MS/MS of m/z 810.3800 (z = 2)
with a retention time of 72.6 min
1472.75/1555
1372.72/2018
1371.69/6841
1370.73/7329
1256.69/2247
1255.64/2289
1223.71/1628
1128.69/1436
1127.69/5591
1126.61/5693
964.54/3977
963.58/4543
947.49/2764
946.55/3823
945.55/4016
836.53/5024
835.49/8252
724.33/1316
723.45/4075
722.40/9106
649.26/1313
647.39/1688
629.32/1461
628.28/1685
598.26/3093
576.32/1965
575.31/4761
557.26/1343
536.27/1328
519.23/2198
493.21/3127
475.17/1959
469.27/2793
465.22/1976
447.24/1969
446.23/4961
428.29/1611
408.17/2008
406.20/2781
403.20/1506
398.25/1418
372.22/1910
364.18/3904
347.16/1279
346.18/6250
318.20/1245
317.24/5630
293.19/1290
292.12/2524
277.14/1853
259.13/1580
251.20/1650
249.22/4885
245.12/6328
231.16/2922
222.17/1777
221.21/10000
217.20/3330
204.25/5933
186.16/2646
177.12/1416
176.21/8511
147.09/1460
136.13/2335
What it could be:
1. FTDEYQLFEELGK isolated at M+1, about even, 45%
2. FTDEYQ(+0.98)LFEELGK, about even, 40%
3. none of these, less likely, 15%
Deamidation and a 13C precursor both add about 1 Da.
Source protein: Calcium/calmodulin-dependent protein kinase type II subunit delta (CAMK2D, Q13557)
Position in protein: 10-22
Precursor neutral mass: 1618.745 Da (M+1 peak)
Fragment assignments, taking the likeliest candidate: 147.09 [y1], 204.25 [y2], 317.24 [y3], 446.23 [y4], 575.31 [y5], 722.40 [y6], 835.49 [y7], 963.58 [y8], 1126.61 [y9], 1255.64 [y10], 1370.73 [y11], 249.22 [b2], 364.18 [b3], 493.21 [b4], 1472.75 [b12], 186.16 [y2-H2O], 428.29 [y4-H2O], 557.26 [y5-H2O], 231.16 [b2-H2O], 346.18 [b3-H2O], 475.17 [b4-H2O], 221.21 [a2], 465.22 [a4], 628.28 [a5], 136.13 [immonium Y], 447.24 [y4 M+1], 576.32 [y5 M+1], 723.45 [y6 M+1], 836.53 [y7 M+1], 1256.69 [y10 M+1], 1371.69 [y11 M+1]

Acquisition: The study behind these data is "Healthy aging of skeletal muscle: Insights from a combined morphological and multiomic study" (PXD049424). Species sampled: Homo sapiens. Proteins were cut into peptides with trypsin. The measurements used Orbitrap Fusion Lumos as the mass spectrometer and HCD for fragmentation. The fragment scans are low resolution (about ±0.5 m/z).